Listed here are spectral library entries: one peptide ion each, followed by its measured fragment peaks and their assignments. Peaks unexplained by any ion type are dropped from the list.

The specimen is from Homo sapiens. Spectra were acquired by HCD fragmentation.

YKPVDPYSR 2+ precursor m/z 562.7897
136.0755 6 immonium Y
169.1332 7 PV-CO internal
175.1187 1 y(1)
197.1280 4 PV internal
275.1383 5 b(2)-NH3
292.1647 18 b(2)
312.1551 7 PVD internal
376.1499 2 DPY internal
417.2102 24 y(7)^2
481.2583 6 y(8)^2
505.2401 2 y(4)-NH3
522.2661 50 y(4)
637.2913 12 y(5)
736.3586 5 y(6)
816.3907 2 y(7)-NH3
833.4120 100 y(7)
Est. probability: 99%

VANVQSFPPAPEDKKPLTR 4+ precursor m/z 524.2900
120.0819 57 immonium F
141.1033 7 PA-CO internal
143.1188 3 a(2)
169.0981 4 PA internal
171.1144 3 b(2)
175.1205 7 y(1)
186.0884 2 AN internal
186.1264 2 y(3)-H2O^2
214.1205 3 NV internal
215.1412 2 LT internal
216.0992 2 QS internal
227.1044 2 PE internal
228.1371 2 VQ internal
266.1516 4 PPA internal
285.1581 10 b(3)
307.7065 2 y(5)^2
342.1316 2 PED internal
356.2319 8 a(4)
371.7538 7 y(6)^2
384.2255 8 b(4)
417.9117 3 y(11)^3
429.2638 3 y(7)^2
450.2626 30 y(12)^3
486.3070 29 y(4)
512.2905 2 b(5)
542.3170 50 y(9)^2
577.8331 11 y(10)^2
581.3089 7 b(6)-H2O
582.2985 8 b(6)-NH3
598.3270 2 PEDKK internal
599.3230 8 b(6)
607.2779 12 PPAPED internal
614.4047 8 y(5)
626.3621 45 y(11)^2
666.3738 8 y(12)-NH3^2
674.8877 100 y(12)^2
729.3643 2 b(7)-NH3
742.4977 11 y(6)
857.5303 3 y(7)
1083.6279 13 y(9)
1251.7081 3 y(11)
Est. probability: 90%

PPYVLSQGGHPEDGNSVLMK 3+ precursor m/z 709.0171
110.0716 36 immonium H
129.1022 34 y(1)-H2O
130.0863 12 y(1)-NH3
136.0759 13 immonium Y
147.1131 54 y(1)
261.1237 25 y(2)-NH3
278.1518 35 y(2)
360.1909 17 PYV internal
391.2364 24 y(3)
518.7640 35 b(10)^2
545.2647 71 y(10)^2
631.8084 19 b(12)^2
676.6638 30 y(19)^3
677.0000 64 y(19)^3 iso1
689.3245 18 b(13)^2
689.8270 22 b(13)^2 iso1
703.3455 19 p-NH3^3
748.3962 20 y(7)
778.3712 18 y(15)^2
809.3621 21 b(16)-H2O^2
809.8666 24 b(16)-NH3^2
818.3721 30 b(16)^2
818.8720 57 b(16)^2 iso1
834.9014 82 y(16)^2
858.9034 25 b(17)-H2O^2
859.4014 98 b(17)-NH3^2
863.4255 29 y(8)
884.4532 20 y(17)^2
1014.5059 59 y(19)^2
1036.5293 35 b(10)
1089.5363 100 y(10)
Est. probability: 98%